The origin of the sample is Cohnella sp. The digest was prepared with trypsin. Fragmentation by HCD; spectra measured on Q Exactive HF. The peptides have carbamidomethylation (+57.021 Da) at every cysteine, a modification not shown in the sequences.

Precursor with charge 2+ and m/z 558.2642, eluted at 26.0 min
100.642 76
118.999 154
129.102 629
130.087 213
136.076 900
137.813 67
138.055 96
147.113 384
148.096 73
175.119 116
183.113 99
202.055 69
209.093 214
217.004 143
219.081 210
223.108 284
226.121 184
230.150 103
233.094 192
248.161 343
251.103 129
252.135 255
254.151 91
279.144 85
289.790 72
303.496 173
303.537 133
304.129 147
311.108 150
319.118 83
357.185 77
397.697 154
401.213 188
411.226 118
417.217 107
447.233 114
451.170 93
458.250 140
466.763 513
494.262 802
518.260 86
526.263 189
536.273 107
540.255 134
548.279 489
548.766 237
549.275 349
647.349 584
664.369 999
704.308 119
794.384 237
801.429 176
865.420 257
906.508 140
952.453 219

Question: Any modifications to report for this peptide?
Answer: Yes, specifically oxidation on M4.

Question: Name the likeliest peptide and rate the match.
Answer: YSAM[+15.9949]VTNASR (0.99)

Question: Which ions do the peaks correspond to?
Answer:
ion	m/z
Imm-Y	136.076
y6	647.349
y5	548.279
a2	223.108
y8	865.420
y7	794.384
y9	952.453
b2-H2O	233.094
precursor-CH4SO 2+	526.263
y7 2+	397.697
b3-H2O	304.129
b2	251.103
y1	175.119
y4	447.233
b4-H2O	451.170

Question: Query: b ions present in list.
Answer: b2.

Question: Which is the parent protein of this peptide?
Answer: Dihydroxy-acid dehydratase (ilvD, A0ABT6TIQ8, Cohnella hashimotonis), residues 541 to 550.

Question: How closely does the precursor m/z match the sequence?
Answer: Since the calculated m/z is 558.2611, the error works out to +5.5 ppm.